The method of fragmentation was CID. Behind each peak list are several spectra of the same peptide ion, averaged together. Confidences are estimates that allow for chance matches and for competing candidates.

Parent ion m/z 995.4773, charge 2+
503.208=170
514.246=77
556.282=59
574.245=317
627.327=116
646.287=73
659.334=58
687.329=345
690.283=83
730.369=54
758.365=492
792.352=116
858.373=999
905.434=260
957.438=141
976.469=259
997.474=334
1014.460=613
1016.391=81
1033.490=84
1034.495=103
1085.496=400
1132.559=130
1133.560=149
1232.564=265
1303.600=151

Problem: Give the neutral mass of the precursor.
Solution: Computed: 1988.940 Da. Method: (m/z − 1.00728) × 2.

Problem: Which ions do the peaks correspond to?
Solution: 503.208 = b4, 574.245 = b5, 659.334 = a6, 687.329 = b6, 690.283 = y6, 730.369 = a7, 758.365 = b7, 858.373 = y8, 905.434 = b8, 957.438 = y9, 976.469 = b9, 1014.460 = y10, 1033.490 = b10, 1034.495 = b10 iso1, 1085.496 = y11, 1132.559 = b11, 1133.560 = b11 iso1, 1232.564 = y12, 1303.600 = y13

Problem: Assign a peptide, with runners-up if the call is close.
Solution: MIEEALAFAGVPASDDPEK
Certainty: confident, 99%
Runners-up: nothing close

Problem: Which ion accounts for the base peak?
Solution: Identity of m/z 858.373: y8 - the last 8 residues (PASDDPEK), charge 1+.